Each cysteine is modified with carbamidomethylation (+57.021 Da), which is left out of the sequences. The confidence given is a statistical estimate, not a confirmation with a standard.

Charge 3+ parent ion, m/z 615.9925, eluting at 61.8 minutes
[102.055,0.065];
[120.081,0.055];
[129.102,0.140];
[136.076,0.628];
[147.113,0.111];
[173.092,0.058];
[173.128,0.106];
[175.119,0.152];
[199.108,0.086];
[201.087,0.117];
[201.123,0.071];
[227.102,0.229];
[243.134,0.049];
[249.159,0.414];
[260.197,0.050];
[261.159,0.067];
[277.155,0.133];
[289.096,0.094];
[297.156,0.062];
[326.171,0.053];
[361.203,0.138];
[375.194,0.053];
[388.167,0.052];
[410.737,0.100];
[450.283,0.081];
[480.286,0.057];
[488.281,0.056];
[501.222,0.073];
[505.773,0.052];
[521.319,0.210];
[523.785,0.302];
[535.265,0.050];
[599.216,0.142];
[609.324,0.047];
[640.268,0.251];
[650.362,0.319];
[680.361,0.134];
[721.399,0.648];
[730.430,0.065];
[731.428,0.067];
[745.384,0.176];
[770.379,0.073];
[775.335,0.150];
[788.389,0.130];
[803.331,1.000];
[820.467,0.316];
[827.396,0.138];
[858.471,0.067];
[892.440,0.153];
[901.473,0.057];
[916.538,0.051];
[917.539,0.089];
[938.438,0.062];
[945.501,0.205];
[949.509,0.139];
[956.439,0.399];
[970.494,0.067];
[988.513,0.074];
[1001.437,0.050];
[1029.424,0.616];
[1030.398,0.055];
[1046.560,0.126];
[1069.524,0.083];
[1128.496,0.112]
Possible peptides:
1. SLRESQSISIEQLAER	fairly confident, 90%
Modified residues: none | Elemental formula: C76H132N24O29 | Calculated monoisotopic mass: 1844.9592 Da | Precursor mass error: -1.9 ppm | Matched intensity: 13% | Backbone bonds with an ion: 8 of 15 | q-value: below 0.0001 | Measured neutral mass: 1844.956 Da | Order not fixed by the main ion series: S1-L2, R3-S7, E11-Q12, A14-E15
Explained peaks:
y8	945.501
y6	745.384
y1	175.119
b7	788.389
a2	173.128
b9	988.513
b7-H2O	770.379
b2	201.123
y7	858.471
b9-H2O	970.494
immonium E	102.055
b8	901.473
y4	488.281
y3	375.194
Further peaks fit a co-eluting peptide: YLEM[Oxidation]AEGYIK [z=2] - y1 147.113, y2 260.197, b2 277.155, y5 609.324, y6 680.361, y7 827.396, y8 956.439, y9 1069.524

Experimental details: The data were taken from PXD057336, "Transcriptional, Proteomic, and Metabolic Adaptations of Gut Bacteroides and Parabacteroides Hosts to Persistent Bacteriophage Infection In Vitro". The enzyme used for digestion was trypsin. Instrument and fragmentation method: Orbitrap Exploris 480, HCD.